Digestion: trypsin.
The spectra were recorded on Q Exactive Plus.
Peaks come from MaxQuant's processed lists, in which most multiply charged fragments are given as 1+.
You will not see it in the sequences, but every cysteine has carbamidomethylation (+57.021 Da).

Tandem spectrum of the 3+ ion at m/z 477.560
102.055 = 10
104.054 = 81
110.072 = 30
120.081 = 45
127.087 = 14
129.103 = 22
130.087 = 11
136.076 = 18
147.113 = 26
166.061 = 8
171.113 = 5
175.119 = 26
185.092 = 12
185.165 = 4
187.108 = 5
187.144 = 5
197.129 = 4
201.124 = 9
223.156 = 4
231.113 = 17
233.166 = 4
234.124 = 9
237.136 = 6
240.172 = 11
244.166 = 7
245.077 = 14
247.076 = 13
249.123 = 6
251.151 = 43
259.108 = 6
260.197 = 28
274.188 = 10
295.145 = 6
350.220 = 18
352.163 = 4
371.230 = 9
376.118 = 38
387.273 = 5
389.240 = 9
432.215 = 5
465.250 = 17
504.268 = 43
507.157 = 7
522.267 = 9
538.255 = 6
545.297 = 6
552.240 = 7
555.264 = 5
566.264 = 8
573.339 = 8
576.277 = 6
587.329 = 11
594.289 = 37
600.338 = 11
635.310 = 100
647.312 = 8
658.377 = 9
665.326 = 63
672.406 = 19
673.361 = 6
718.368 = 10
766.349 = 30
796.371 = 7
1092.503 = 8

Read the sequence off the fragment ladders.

For precursor m/z 477.560 and charge 3+: neutral mass 1429.658 Da.

y fragments, read from the C-terminus, starting with one water and one proton (19.018):
y1 147.113: +128.095 = K
y2 260.197: +113.084 = L/I
y3 389.240: +129.043 = E
y4 504.268: +115.028 = D
y5 635.310: +131.042 = M
y6 766.349: +131.039 = M
Intact peptide (MH+) less the final y ion: 664.32 = an unassigned stretch

b ladder, read from the N-terminal end, beginning with a proton (1.007):
b2 251.151: +250.144 = a gap that may be H + L/I (this step gives no order)
b3 350.220: +99.069 = V
b4 465.250: +115.030 = D
b5 594.289: +129.039 = E
b6 665.326: +71.037 = A
b7 796.371: +131.045 = M

Combined: [gap 250.144]VDEAMMDELK. These steps give only the mass of each gap. L is written for L/I.

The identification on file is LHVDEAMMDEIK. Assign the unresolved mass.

250.144: LH, 250.143 by calculation
The whole peptide comes to 1429.658 Da, against 1429.658 measured.

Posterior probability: 99%
Annotation: 635.310: y5, 104.054: M immonium, 665.326: b6, 504.268: y4, 251.151: b2, 376.118: int MDE, 594.289: b5, 110.072: H immonium, 766.349: y6, 260.197: y2, 147.113: y1, 129.103: y1-H2O, 350.220: b3, 465.250: b4, 245.077: int DE, 247.076: int MD, 130.087: y1-NH3, 102.055: E immonium, 389.240: y3, 371.230: y3-H2O, 647.312: b6-H2O, 507.157: int MMDE, 796.371: b7, 237.136: int HV, 576.277: b5-H2O, 352.163: int HVD, 223.156: a2